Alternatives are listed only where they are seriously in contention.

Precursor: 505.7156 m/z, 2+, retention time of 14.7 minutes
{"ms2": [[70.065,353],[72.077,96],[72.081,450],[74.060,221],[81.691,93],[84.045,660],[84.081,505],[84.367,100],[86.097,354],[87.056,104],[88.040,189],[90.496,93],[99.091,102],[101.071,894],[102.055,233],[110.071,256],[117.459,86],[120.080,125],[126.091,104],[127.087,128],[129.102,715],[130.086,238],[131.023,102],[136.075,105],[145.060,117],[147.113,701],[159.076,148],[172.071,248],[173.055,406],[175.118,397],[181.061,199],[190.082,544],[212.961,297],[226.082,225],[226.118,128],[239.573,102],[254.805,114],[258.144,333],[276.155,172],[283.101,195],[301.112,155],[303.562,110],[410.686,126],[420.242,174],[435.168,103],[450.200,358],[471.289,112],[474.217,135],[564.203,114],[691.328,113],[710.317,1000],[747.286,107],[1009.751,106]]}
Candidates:
- DGQPYC(+71.04)EK (prob. 0.99)
Mods: propionamide on C6; Molecular formula: C42H63N11O16S; Intensity explained: 57%; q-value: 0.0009; Source protein: Paxillin (PXN, A0AAA9SQ71); Protein's organism: Bos taurus; Neutral mass: 1009.417 Da; Order taken from the database: D1-G2, P4-Y5
Annotated peaks: y5 710.317, immonium Q 101.071, y1-H2O 129.102, y1 147.113, immonium E-H2O 84.045, immonium K-NH3 84.081, b2 173.055, y3 450.200, immonium P 70.065, y2-H2O 258.144, y1-NH3 130.086, immonium E 102.055, b3-H2O 283.101, a1 88.040, y2 276.155, b3 301.112, y6-H2O 2+ 410.686, a2 145.060, immonium Y 136.075, PYC(+71.04) internal 435.168

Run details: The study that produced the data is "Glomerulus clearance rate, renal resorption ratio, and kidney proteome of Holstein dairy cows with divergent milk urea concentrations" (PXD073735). This one is from Bos taurus. The sample: strain: German Holstein; material: kidney cortex and medulla; medium: total mixed ration, 15% crude protein. Proteins were proteolysed with trypsin. Instrument = Q Exactive HF.